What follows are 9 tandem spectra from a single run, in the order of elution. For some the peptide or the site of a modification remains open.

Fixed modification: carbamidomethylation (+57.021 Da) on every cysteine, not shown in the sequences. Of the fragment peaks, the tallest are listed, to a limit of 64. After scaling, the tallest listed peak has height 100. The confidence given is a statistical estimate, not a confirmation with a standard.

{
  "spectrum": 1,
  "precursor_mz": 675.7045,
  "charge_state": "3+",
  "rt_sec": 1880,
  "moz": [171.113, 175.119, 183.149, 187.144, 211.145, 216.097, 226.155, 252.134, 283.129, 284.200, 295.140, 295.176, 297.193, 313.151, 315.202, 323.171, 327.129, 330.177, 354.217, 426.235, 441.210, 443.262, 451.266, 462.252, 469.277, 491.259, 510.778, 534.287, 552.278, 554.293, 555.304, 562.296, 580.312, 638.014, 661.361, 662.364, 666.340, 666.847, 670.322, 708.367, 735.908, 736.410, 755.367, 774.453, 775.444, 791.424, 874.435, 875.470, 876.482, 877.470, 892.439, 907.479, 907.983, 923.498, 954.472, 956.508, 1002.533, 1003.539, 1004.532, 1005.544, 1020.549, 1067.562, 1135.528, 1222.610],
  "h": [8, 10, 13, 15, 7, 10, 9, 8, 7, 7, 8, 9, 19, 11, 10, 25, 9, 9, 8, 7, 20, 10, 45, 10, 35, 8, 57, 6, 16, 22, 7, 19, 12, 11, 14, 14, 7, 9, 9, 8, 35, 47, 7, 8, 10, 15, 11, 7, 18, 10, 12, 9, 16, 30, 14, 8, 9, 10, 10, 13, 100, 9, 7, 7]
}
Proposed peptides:
1. LPSQQPGPAKPPTQQPGPAK at M+1 (highly likely)
Modifications: none
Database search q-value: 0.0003
Taxon: Zalophus californianus
Observed mass: 2024.092 Da (M+1 peak)
Residues the ladder does not order: L1-P2, S3-Q4, P6-G7, P8-K10, P12-Q15, P16-G17, P18-K20
Peak assignments: 183.149: a2, 211.145: b2, 252.134: int PGP, 295.140: int PSQ-H2O, 297.193: y3-H2O, 313.151: int PSQ, 315.202: y3, 323.171: int PGPA, 354.217: y4-H2O, 426.235: b4, 441.210: int PSQQ, 451.266: int PGPAK, 462.252: y9²⁺, 469.277: y5, 510.778: y10²⁺, 552.278: int PPTQQ, 554.293: b5, 580.312: y6-NH3, 708.367: b7, 735.908: y15²⁺, 736.410: y15²⁺+i, 791.424: y16-NH3²⁺, 907.479: y18²⁺, 907.983: y18²⁺+i, 923.498: y9, 1002.533: y10-H2O, 1003.539: y10-H2O+i, 1020.549: y10

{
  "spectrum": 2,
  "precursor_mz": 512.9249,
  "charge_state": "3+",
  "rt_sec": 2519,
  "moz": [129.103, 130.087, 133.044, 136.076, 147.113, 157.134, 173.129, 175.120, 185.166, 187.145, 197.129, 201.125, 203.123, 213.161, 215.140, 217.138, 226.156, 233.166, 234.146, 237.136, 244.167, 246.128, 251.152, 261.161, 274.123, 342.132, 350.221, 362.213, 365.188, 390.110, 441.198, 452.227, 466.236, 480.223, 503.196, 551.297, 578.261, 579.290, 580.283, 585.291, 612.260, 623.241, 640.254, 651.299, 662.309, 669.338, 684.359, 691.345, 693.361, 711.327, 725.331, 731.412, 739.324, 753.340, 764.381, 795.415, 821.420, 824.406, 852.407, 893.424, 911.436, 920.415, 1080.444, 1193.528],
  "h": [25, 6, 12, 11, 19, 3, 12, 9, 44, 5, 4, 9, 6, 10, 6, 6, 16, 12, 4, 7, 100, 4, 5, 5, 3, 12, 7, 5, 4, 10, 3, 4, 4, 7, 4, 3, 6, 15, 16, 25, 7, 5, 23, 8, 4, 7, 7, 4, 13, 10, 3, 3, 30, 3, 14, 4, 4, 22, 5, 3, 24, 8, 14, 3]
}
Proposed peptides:
1. VLCGGDIHVPEDPK at M+1 (highly likely)
Modifications: only the fixed ones
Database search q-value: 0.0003
Taxon: Zalophus californianus
Observed mass: 1535.753 Da (M+1 peak)
Residues the ladder does not order: V1-L2, C3-I7, P10-D12
Peak assignments: 129.103: y1-H2O, 130.087: y1-NH3, 133.044: imm C(cam), 147.113: y1, 185.166: a2, 213.161: b2, 226.156: y2-H2O, 244.167: y2, 342.132: int PED, 350.221: int IHV, 390.110: int CGGD, 441.198: int VPED, 580.283: b11-H2O²⁺, 585.291: y5, 662.309: y12²⁺, 684.359: y6, 821.420: y7, 852.407: b8

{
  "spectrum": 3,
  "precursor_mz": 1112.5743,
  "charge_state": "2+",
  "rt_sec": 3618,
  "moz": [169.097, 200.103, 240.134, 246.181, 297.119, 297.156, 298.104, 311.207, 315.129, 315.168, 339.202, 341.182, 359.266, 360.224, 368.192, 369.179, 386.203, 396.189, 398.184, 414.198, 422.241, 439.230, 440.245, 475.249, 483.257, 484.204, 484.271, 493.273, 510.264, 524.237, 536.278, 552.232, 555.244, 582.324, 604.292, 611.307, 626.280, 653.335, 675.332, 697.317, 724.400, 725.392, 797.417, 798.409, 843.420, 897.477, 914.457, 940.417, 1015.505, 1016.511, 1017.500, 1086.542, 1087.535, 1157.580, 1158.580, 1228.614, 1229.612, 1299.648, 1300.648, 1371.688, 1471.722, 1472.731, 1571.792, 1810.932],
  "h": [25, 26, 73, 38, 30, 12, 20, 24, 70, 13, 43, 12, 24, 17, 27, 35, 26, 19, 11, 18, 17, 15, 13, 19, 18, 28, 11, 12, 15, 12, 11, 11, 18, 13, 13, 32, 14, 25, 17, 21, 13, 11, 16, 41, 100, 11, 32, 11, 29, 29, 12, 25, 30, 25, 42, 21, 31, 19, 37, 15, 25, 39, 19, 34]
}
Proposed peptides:
1. QADVPAAVTAAAAATAPAAEDAAAK at M+1 (almost certain)
Modifications: none
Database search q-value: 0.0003
Taxon: Zalophus californianus
Observed mass: 2223.134 Da (M+1 peak)
Residues the ladder does not order: Q1-A2, P5-A10, P17-A18, A22-K25
Peak assignments: 200.103: b2, 240.134: int PAA, 297.119: b3-H2O, 298.104: b3-NH3, 315.129: b3, 315.168: int TAAA, 339.202: int VPAA, 341.182: int ATAP, 360.224: y4, 369.179: int PAAE, 386.203: a4, 396.189: b4-H2O, 414.198: b4, 475.249: y5, 484.204: int PAAED, 555.244: int PAAEDA, 604.292: y6, 675.332: y7, 843.420: y9, 914.457: y10, 1015.505: y11, 1016.511: y11+i, 1086.542: y12, 1157.580: y13, 1158.580: y13+i, 1228.614: y14, 1229.612: y14+i, 1299.648: y15, 1300.648: y15+i

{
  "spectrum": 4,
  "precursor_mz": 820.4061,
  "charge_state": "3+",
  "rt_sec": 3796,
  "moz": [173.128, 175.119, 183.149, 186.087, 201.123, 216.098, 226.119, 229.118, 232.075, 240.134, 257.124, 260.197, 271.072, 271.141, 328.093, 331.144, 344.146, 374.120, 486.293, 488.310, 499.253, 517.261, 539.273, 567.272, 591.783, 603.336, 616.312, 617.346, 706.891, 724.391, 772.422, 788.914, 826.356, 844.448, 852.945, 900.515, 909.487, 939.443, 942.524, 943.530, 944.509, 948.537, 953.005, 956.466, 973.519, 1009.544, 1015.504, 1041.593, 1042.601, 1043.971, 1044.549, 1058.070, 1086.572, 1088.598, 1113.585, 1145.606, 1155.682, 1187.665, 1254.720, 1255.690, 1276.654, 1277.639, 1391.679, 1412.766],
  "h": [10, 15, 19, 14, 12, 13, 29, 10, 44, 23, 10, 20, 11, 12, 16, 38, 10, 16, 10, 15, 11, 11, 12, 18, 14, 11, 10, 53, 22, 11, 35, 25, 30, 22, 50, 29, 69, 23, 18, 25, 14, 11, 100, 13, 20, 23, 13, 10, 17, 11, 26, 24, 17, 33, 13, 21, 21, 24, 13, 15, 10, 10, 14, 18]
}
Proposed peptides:
1. ACVVHGSDLKDMTAEQLDDILK at M+1 (almost certain)
Modifications: only the fixed ones
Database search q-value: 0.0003
Taxon: Zalophus californianus
Observed mass: 2458.196 Da (M+1 peak)
Residues the ladder does not order: A1-C2, V4-H5, G6-D8, E15-L17, D19-I20, L21-K22
Peak assignments: 232.075: b2, 260.197: y2, 331.144: b3, 344.146: int LDD, 488.310: y4, 539.273: a5, 567.272: b5, 591.783: b11²⁺, 603.336: y5, 826.356: b8, 939.443: b9, 973.519: y8, 1044.549: y9, 1145.606: y10, 1276.654: y11, 1391.679: y12

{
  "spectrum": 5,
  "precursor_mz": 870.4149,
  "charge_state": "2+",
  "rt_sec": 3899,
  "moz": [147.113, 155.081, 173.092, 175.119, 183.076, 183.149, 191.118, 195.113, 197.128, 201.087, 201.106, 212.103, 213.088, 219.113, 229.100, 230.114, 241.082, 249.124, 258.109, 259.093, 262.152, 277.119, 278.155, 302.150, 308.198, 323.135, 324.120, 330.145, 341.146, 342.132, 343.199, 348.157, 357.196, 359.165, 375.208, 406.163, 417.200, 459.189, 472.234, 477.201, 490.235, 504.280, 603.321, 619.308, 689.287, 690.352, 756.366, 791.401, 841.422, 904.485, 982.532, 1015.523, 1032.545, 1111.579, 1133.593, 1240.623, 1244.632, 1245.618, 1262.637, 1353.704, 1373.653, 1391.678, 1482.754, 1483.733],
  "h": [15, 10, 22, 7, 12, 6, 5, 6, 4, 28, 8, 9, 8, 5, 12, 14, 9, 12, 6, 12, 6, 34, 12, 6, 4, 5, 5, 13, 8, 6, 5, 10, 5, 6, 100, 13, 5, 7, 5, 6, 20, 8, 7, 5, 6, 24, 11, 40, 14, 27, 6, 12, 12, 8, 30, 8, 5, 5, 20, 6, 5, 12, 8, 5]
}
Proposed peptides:
1. EAFEETQLTSLDPMK at M+1 (almost certain)
Modifications: none
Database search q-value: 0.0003
Taxon: Zalophus californianus
Observed mass: 1738.815 Da (M+1 peak)
Residues the ladder does not order: E1-A2
Peak assignments: 147.113: y1, 173.092: a2, 183.076: b2-H2O, 191.118: int AF-CO, 201.087: b2, 201.106: int PM-CO, 212.103: int TQ-H2O, 213.088: int DP, 219.113: int AF, 229.100: int PM, 230.114: int TQ, 241.082: int EE-H2O, 249.124: int FE-CO, 259.093: int EE, 277.119: int FE, 278.155: y2, 330.145: b3-H2O, 343.199: int TQL, 348.157: b3, 357.196: y3-H2O, 375.208: y3, 406.163: int FEE, 417.200: int TSLD, 459.189: b4-H2O, 477.201: b4, 490.235: y4, 603.321: y5, 689.287: b6-H2O, 690.352: y6, 791.401: y7, 904.485: y8, 1015.523: y9-NH3, 1032.545: y9, 1133.593: y10, 1244.632: y11-H2O, 1245.618: y11-NH3, 1262.637: y11, 1391.678: y12

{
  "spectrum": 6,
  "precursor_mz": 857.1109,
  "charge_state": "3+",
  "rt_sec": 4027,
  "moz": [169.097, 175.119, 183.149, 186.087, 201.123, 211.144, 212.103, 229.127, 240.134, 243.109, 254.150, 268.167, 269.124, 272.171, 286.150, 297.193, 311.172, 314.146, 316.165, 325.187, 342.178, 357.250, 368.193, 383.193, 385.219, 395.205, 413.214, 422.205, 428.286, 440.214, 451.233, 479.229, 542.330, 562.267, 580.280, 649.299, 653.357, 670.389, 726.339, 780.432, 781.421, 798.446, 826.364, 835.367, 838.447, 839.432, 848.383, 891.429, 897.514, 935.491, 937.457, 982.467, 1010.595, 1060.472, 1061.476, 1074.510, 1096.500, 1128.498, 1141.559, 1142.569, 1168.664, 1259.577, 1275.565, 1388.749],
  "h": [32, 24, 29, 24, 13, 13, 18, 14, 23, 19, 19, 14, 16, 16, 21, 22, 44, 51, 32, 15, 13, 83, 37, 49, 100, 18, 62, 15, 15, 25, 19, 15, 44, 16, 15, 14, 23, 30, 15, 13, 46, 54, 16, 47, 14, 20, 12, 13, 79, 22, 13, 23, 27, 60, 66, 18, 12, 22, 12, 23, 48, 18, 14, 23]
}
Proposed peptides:
1. AGGAGVPAFYTSTGYGTLVQQGGAPIK at M+1 (almost certain)
Modifications: none
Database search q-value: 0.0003
Taxon: Zalophus californianus
Observed mass: 2568.311 Da (M+1 peak)
Residues the ladder does not order: A1-G3, A4-G5, P7-Y10, T11-T13, G14-Y15, G16-T17, P25-K27
Peak assignments: 186.087: b3, 243.109: int QGG, 254.150: int GVP, 268.167: int VPA, 286.150: a5, 314.146: b5, 316.165: int PAF, 325.187: int AGVP, 357.250: y3, 385.219: a6, 395.205: b6-H2O, 413.214: b6, 428.286: y4, 479.229: int PAFY, 542.330: y6, 580.280: int PAFYT, 653.357: y7-NH3, 670.389: y7, 781.421: y8-NH3, 798.446: y8, 891.429: b10, 897.514: y9, 1010.595: y10, 1168.664: y12, 1388.749: y14

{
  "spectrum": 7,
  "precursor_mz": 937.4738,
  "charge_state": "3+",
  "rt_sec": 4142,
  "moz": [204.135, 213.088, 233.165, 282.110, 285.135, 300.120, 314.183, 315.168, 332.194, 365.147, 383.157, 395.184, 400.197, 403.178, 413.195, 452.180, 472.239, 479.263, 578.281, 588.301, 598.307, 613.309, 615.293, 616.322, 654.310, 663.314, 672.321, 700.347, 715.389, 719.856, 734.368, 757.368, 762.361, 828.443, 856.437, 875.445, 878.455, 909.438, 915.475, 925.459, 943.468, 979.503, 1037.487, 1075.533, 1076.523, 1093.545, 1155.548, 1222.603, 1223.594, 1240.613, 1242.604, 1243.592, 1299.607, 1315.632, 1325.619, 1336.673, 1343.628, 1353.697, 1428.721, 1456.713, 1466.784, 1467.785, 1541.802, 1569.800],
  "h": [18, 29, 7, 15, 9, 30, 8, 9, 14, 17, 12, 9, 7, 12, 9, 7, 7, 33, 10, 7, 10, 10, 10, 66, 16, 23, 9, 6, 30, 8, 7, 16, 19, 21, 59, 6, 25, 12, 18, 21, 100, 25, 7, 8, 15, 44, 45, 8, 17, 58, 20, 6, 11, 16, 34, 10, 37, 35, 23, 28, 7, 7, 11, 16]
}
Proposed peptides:
1. MDRPLSGVSPDSTLLFNTYVHFQGK at M+1 (almost certain)
Modifications: none
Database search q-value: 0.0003
Taxon: Zalophus californianus
Observed mass: 2809.400 Da (M+1 peak)
Residues the ladder does not order: M1-R3, P4-L5, P10-D11, S12-T13, G24-K25
Peak assignments: 204.135: y2, 213.088: int PD, 282.110: int SPD-H2O, 285.135: int HF, 300.120: int SPD, 314.183: y3-H2O, 315.168: y3-NH3, 332.194: y3, 400.197: int YVH, 403.178: b3, 413.195: int HFQ, 472.239: b9²⁺, 479.263: y4, 578.281: b11²⁺, 613.309: b5, 616.322: y5, 663.314: b13-H2O²⁺, 672.321: b13²⁺, 700.347: b6, 715.389: y6, 719.856: b14-H2O²⁺, 757.368: b7, 828.443: a8, 856.437: b8, 878.455: y7, 915.475: a9, 925.459: b9-H2O, 943.468: b9, 979.503: y8, 1075.533: y9-H2O, 1076.523: y9-NH3, 1093.545: y9, 1155.548: b11, 1222.603: y10-H2O, 1223.594: y10-NH3, 1240.613: y10, 1315.632: a13, 1325.619: b13-H2O, 1336.673: y11-NH3, 1343.628: b13, 1353.697: y11, 1428.721: a14, 1456.713: b14, 1466.784: y12, 1467.785: y12+i, 1541.802: a15, 1569.800: b15

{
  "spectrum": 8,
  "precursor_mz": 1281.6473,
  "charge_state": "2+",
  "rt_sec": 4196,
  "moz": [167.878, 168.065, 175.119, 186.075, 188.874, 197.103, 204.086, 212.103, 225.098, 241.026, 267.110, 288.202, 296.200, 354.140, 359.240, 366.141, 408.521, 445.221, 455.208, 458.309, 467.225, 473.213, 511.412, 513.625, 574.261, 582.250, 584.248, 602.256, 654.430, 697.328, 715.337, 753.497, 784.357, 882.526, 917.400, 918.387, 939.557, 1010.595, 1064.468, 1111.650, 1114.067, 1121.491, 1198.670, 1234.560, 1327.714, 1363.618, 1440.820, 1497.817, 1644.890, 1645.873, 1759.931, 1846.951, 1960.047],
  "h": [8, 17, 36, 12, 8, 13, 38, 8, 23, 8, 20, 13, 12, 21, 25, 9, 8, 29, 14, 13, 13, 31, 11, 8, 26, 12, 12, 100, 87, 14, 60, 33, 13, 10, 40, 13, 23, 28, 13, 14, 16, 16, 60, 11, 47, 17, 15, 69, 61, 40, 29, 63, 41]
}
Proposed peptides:
1. TFSHELSDFGLESTAGEVPVVAIR at M+1 (almost certain)
Modifications: none
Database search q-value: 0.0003
Observed mass: 2561.280 Da (M+1 peak)
Residues the ladder does not order: T1-H4, P19-V20
Peak assignments: 175.119: y1, 197.103: int SH-CO, 225.098: int SH, 267.110: int HE, 288.202: y2, 354.140: int SHE, 359.240: y3, 445.221: a4, 455.208: b4-H2O, 458.309: y4, 467.225: int SHEL, 473.213: b4, 574.261: a5, 584.248: b5-H2O, 602.256: b5, 654.430: y6, 697.328: b6-H2O, 715.337: b6, 753.497: y7, 784.357: b7-H2O, 882.526: y8, 917.400: b8, 939.557: y9, 1010.595: y10, 1064.468: b9, 1111.650: y11, 1121.491: b10, 1198.670: y12, 1234.560: b11, 1327.714: y13, 1363.618: b12, 1440.820: y14, 1497.817: y15, 1644.890: y16, 1759.931: y17, 1846.951: y18, 1960.047: y19

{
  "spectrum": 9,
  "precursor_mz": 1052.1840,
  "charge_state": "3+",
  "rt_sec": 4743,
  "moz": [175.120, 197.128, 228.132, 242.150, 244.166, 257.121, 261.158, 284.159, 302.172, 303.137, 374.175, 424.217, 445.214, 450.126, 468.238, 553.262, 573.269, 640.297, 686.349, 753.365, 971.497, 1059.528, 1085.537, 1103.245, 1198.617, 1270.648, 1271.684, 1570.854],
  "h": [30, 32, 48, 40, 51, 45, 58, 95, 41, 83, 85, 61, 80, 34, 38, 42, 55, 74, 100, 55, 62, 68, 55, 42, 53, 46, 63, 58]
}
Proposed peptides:
1. STLVGGALDADVN(deam)EEGVQQALNFALSEYNK at M+1 (about even)
2. STLVGGALDADVNEEGVQ(deam)QALNFALSEYNK at M+1 (less likely)
3. STLVGGALDADVNEEGVQQ(deam)ALNFALSEYNK at M+1 (less likely)
4. STLVGGALDADVNEEGVQQALNFALSEYNK at M+2 (less likely)
Taxon: Zalophus californianus
Observed mass: 3153.530 Da (M+1 peak)
Peak assignments, taking the likeliest candidate: 242.150: int GAL, 261.158: y2, 284.159: b3-H2O, 302.172: b3, 424.217: y3, 553.262: y4, 640.297: y5, 753.365: y6, 971.497: y8, 1085.537: y9, 1198.617: y10

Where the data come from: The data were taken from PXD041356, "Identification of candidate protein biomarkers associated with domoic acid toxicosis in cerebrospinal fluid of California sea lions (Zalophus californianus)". organism=Zalophus californianus. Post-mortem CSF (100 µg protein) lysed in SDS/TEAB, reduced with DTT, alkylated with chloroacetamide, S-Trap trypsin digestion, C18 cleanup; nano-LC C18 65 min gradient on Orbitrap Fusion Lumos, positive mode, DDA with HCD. The sample: material: cerebrospinal fluid; setting: stranded animals in rehabilitation, collected post-mortem. Enzymatic digestion was performed using trypsin. Recorded on Orbitrap Fusion Lumos.